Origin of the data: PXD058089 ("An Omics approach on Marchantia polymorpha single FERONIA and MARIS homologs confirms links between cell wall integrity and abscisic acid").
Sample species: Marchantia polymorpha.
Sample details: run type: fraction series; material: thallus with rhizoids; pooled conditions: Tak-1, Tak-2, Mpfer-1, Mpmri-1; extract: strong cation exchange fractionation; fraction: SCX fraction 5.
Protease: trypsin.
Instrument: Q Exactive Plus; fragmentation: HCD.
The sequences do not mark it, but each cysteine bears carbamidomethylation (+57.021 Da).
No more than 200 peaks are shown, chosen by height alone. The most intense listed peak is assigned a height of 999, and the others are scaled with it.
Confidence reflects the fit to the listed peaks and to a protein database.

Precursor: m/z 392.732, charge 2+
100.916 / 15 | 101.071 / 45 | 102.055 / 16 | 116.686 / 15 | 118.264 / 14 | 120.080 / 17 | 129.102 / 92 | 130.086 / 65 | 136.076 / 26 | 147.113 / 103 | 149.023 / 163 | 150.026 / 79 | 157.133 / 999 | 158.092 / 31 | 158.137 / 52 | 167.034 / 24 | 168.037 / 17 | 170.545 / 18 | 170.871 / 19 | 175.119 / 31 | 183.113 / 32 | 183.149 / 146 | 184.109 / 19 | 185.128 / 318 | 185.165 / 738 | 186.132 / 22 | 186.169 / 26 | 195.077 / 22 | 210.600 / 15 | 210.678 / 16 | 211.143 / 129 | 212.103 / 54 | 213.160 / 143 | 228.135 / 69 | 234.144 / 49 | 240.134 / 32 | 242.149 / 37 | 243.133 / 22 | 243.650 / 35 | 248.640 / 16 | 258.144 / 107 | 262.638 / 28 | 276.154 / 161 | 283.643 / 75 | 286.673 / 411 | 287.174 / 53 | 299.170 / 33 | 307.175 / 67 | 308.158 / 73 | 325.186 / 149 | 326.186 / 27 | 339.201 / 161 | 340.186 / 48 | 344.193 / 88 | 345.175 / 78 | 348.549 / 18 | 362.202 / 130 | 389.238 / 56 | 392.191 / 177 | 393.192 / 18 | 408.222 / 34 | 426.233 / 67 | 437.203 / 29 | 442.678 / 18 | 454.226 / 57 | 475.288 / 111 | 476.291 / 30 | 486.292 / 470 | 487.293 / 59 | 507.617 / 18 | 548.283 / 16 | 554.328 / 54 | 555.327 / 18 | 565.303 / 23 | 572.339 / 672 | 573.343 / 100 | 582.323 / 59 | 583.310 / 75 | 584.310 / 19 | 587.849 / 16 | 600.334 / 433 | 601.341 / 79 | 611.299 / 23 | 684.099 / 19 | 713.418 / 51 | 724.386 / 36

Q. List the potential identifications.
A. ALNPIEK (secure)

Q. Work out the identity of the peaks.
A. 147.113: y1 +K, 276.154: y2 +E, 389.238: y3 +I, 486.292: y4 +P, 243.650: y4^2, 600.334: y5 +N, 713.418: y6 +L, 185.128: b2 +AL, 299.170: b3 +N, 129.102: y1-H2O, 130.086: y1-NH3, 258.144: y2-H2O, 582.323: y5-H2O, 583.310: y5-NH3, 157.133: a2, 325.186: internal LNP, 340.186: internal PIE, 454.226: internal NPIE, 102.055: imm(E), 158.137: a2 iso1, 186.132: b2 iso1, 326.186: internal LNP iso1, 487.293: y4 iso1, 584.310: y5-NH3 iso1, 601.341: y5 iso1